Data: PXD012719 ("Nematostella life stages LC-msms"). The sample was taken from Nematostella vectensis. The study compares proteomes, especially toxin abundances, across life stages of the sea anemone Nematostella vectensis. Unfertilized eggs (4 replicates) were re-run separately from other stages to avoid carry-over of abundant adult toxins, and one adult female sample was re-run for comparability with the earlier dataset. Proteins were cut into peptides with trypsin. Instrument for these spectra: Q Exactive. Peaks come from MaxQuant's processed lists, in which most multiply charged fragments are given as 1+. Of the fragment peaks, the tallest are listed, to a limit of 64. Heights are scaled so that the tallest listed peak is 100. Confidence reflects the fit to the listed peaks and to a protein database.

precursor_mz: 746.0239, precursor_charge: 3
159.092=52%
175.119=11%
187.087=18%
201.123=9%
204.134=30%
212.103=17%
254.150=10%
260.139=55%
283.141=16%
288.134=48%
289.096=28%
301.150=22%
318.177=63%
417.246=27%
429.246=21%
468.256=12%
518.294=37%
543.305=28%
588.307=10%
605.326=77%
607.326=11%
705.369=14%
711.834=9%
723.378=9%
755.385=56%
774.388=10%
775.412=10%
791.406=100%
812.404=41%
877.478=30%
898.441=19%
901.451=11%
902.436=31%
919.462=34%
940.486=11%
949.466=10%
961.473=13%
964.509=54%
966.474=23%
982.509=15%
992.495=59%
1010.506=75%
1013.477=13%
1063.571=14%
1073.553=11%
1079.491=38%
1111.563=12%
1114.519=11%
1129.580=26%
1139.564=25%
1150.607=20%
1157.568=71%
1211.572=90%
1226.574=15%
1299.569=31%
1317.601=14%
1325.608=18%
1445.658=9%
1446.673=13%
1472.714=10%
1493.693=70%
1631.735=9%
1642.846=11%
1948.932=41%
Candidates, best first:
* TWVRPDGPTFC(cam)QWSTVNGK: near certain
Modified residues: carbamidomethylation on C11 | Molecular formula: C100H146N28O29S | Theoretical neutral mass: 2235.0531 Da | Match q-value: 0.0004 | Taxon: Nematostella vectensis | Observed mass: 2235.050 Da | Order not fixed by the main ion series: T1-W2, V3-R4, P5-D6, P8-T9, G18-K19
Interpreted peaks:
204.134 → y2
318.177 → y3
417.246 → y4
518.294 → y5
605.326 → y6
791.406 → y7
919.462 → y8
1079.491 → y9
1226.574 → y10
1948.932 → y17
288.134 → b2
543.305 → b4
755.385 → b6
812.404 → b7
1010.506 → b9
1157.568 → b10
1317.601 → b11
1445.658 → b12
1631.735 → b13
301.150 → y3-17
901.451 → y8-18
902.436 → y8-17
992.495 → b9-18
1139.564 → b10-18
260.139 → a2
982.509 → a9
1129.580 → a10
201.123 → TV internal
289.096 → C(cam)Q internal
468.256 → VRPD internal
159.092 → imm W
1446.673 → b12 iso1